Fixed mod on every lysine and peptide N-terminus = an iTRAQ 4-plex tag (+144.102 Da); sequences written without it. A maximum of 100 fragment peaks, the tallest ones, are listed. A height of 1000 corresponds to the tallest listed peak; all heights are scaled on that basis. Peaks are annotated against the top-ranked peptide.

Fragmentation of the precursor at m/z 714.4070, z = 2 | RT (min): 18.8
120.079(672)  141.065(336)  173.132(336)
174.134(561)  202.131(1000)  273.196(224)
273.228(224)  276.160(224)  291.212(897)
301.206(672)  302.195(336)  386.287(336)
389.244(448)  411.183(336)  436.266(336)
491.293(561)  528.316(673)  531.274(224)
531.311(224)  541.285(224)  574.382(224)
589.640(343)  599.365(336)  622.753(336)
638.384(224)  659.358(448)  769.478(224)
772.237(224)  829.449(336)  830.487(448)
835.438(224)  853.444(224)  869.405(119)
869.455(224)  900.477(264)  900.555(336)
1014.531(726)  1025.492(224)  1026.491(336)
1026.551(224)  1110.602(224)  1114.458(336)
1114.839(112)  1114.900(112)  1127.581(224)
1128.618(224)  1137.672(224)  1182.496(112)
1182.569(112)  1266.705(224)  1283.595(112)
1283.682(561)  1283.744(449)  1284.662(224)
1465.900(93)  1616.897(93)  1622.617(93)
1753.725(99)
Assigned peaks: 531.27 -> y_5, 659.36 -> y_6 +Q, 829.45 -> y_8 +AV, 900.48 -> y_9 +A, 1014.53 -> y_10 +N, 1127.58 -> y_11 +L, 202.13 -> b_1 +G, 301.21 -> b_2 +V, 528.32 -> b_4 +LN, 599.37 -> b_5 +A, 769.48 -> b_7 +AV, 1110.60 -> y_11-NH3, 174.13 -> a_1, 273.20 -> a_2, 386.29 -> a_3
Sequence: GVLNAAVQGELGR
Assignment confidence: 99%
Next best: -
Formula: C58[13C]3H106N19[15N]O19; Calculated mass: 1426.8014 Da; Backbone bonds with an ion: 7 of 12; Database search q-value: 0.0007; From protein: Alpha-amylase (COLO4_26508, A0A1R3HX08); Position in protein: 260-272; Protein's organism: Corchorus olitorius; Order not shown by the fragments: A6-V7, G9-R13

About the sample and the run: Organism of origin: Corchorus olitorius. Sample details: run type: fraction series; material: seedling extracellular matrix; extract: CaCl2-extracted cell wall proteins; itraq mix: uninfected control (114), Macrophomina phaseolina infected 24 h (115), 48 h (116), 96 h (117); fraction: SCX fraction 6. Proteins were digested with trypsin. Spectra from TripleTOF 6600.